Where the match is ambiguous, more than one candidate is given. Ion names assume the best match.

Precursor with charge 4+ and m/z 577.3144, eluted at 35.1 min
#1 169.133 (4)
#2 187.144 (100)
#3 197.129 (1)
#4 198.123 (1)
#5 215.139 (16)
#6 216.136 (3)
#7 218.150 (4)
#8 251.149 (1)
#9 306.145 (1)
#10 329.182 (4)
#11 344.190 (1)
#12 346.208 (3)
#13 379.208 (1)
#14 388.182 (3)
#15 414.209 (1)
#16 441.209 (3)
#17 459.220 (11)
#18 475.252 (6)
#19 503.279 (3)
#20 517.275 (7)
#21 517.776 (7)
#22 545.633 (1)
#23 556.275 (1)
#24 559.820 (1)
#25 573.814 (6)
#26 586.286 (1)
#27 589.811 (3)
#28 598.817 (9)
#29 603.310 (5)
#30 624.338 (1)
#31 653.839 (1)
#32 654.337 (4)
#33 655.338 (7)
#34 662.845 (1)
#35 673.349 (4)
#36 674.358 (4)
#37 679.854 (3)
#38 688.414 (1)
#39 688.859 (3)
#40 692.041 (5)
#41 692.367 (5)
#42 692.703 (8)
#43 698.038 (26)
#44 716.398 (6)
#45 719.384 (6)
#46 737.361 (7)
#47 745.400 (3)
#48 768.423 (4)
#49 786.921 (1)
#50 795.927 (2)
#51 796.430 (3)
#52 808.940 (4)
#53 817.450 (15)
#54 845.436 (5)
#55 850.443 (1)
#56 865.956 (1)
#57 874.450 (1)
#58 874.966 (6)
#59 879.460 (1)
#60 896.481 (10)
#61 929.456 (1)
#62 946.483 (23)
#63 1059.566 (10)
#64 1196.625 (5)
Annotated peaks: y2 +AK 218.150, y3 +Q 346.208, y4 +E 475.252, y5 +Q 603.310, y6 +L 716.398, y7 +E 845.436, y8 +T 946.483, y9 +L 1059.566, y10 +H 1196.625, y10^2 598.817, y11^2 +Q 662.845, y12^2 +L 719.384, y14^2 +PV 817.450, y15^2 +D 874.966, y18^3 +GSK 674.358, y19^3 +A 698.038, b2 +TI 215.139, b7 673.349, b12^2 624.338, b15^2 +LTE 795.927, y3-NH3 329.182, y5-NH3 586.286, y8-NH3 929.456, y10-H2O^2 589.811, y11-H2O^2 653.839, y14-NH3^2 808.940, y15-H2O^2 865.956, b2-H2O 197.129, b7-H2O 655.338, b15-H2O^2 786.921, a2 187.144, internal SK-H2O 198.123, internal SK 216.136, internal HL 251.149, internal AGSK 344.190, internal LQH 379.208, internal GSKD 388.182, internal PVLQHL 688.414
Candidate sequences:
1. TIAGSKDPVLQHLTELQEQAK [0.99]
Elemental formula: C100H168N28O34 | Bond coverage: 15 of 20 | Neutral mass: 2305.228 Da | Residues whose order the peaks leave open: T1-I2, G4-K6, P8-V9, A20-K21

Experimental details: Recorded for this sample: material: salivary glands (mature females); extract: soluble protein, trypsin digest. The sample was digested using trypsin. Mass spectrometer used: Q Exactive Plus.